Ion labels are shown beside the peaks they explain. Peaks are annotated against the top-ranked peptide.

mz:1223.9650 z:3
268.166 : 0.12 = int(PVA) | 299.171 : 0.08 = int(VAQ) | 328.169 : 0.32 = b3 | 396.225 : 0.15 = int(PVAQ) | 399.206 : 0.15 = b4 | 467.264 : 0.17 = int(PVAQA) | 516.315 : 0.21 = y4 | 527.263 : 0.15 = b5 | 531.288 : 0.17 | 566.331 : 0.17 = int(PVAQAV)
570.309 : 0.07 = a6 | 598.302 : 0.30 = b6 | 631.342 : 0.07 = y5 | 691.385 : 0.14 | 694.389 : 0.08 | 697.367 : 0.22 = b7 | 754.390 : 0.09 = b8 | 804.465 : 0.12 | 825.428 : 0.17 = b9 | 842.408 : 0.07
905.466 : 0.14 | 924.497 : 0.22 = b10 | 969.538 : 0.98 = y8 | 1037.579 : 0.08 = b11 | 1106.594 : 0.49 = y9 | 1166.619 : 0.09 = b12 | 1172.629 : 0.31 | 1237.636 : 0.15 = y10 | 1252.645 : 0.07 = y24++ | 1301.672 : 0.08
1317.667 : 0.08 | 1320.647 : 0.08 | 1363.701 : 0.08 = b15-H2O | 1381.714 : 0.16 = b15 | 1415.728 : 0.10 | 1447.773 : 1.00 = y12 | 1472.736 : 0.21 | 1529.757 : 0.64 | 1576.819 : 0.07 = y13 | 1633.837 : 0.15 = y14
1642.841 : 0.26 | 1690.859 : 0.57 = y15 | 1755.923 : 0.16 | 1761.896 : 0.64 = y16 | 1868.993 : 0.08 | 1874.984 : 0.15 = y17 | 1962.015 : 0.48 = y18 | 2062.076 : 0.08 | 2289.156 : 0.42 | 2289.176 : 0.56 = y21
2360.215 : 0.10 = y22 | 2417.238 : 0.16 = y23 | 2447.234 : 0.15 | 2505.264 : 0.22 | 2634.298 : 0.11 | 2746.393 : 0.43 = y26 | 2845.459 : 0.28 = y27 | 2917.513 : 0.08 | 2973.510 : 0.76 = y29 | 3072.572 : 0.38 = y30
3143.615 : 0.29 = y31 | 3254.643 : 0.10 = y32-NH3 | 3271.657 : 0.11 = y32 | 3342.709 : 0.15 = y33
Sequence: MPVAQAVGAVLESGAPMVSIAGGEPLMHPQIDEIVR, 0.99
Mass error: +0.1 ppm | Intensity explained: 75% | Bonds covered: 25 of 35 | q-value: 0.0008 | Protein: Cyclic pyranopterin monophosphate synthase 1 (moaA1, A0ABY3YUF3) | Residues: 59-94 | Residues whose order the peaks leave open: M1-V3, P16-V18, P25-L26, P29-I31, E33-R36

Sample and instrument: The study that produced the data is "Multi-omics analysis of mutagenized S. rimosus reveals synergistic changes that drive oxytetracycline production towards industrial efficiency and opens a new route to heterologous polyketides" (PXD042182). Organism of origin: Streptomyces rimosus subsp. rimosus. Conditions of this sample: material: cells. The sample was digested using trypsin. Tandem mass spectra were obtained on Q Exactive HF. Fragment peaks have been charge-reduced to 1+ wherever their charge could be determined.